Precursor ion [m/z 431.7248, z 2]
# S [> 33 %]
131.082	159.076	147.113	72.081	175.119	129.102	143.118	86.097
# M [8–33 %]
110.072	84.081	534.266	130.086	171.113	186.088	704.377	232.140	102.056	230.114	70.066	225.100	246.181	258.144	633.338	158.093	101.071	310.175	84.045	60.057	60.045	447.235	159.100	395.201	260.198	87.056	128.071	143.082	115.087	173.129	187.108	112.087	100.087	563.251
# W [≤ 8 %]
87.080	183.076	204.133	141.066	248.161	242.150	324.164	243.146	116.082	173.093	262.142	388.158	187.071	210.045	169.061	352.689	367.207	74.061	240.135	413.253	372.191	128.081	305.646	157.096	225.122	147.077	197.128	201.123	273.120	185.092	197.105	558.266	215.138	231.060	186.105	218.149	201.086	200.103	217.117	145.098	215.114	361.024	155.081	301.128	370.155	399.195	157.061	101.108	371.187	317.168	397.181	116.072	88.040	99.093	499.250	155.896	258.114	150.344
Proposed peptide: SAAVSHYK (prob. 99%)
Precursor mass error: +0.7 ppm
Cleavages seen: 6 of 7
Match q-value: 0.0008
Measured neutral mass: 861.435 Da
Order taken from the database: S1-A2
Annotated peaks: 147.113 is y1 +K, 310.175 is y2 +Y, 447.235 is y3 +H, 534.266 is y4 +S, 633.338 is y5 +V, 317.168 is y5(2+), 704.377 is y6 +A, 352.689 is y6(2+), 159.076 is b2 +SA, 230.114 is b3 +A, 129.102 is y1-18, 130.086 is y1-17, 141.066 is b2-18, 60.045 is a1, 131.082 is a2, 240.135 is internal-AVS-18, 242.150 is internal-AAV, 258.144 is internal-AVS, 324.164 is internal-VSH, 395.201 is internal-AVSH, 72.081 is V immonium, 84.081 is K-17 immonium, 101.108 is K immonium, 110.072 is H immonium

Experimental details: Organisms in this study: Caenorhabditis elegans and Homo sapiens. Digestion was done with trypsin. MS instrument: Q Exactive HF | fragmentation: HCD.